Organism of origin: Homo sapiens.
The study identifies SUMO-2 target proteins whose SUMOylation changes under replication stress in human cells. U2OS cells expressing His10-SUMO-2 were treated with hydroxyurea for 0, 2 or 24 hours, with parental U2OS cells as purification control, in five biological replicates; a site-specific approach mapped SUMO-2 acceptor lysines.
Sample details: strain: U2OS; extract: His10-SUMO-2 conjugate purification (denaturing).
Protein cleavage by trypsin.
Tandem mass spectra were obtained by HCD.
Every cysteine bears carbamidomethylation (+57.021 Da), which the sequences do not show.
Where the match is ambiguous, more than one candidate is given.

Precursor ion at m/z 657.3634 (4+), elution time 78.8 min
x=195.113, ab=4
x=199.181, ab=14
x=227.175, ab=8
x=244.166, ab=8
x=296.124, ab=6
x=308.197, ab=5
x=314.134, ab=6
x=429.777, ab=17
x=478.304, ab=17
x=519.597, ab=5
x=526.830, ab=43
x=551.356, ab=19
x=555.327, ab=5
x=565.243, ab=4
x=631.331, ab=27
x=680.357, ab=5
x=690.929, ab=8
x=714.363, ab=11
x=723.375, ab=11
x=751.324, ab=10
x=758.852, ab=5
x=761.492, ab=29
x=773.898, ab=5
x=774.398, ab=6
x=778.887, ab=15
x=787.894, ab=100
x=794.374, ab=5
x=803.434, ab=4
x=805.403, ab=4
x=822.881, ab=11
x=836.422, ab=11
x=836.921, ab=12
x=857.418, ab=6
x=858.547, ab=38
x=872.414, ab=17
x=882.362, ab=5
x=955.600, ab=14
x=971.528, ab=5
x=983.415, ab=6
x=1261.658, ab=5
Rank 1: SGN[+0.9840]TDKPRPPPLPSEPPPPLPPLPK
Posterior probability: 90%
Formula: C121H192N30O35
Monoisotopic mass: 2625.4166 Da
Explained intensity: 76%
Precursor neutral mass: 2625.424 Da
Residues whose order the peaks leave open: S1-R8, P9-L12, P13-S14, P19-L20, P21-L23, P24-K25
Peaks accounted for: 195.113 -> internal PP | 244.166 -> y2 | 296.124 -> internal PSE-H2O | 308.197 -> internal PPL | 314.134 -> internal PSE | 429.777 -> y8^2 | 478.304 -> y9^2 | 526.830 -> y10^2 | 551.356 -> y5 | 631.331 -> b12^2 | 714.363 -> b14-H2O^2 | 723.375 -> b14^2 | 761.492 -> y7 | 778.887 -> b15-H2O^2 | 787.894 -> b15^2 | 836.422 -> b16^2 | 836.921 -> b16^2 iso1 | 857.418 -> b8 | 858.547 -> y8 | 955.600 -> y9 | 1261.658 -> b12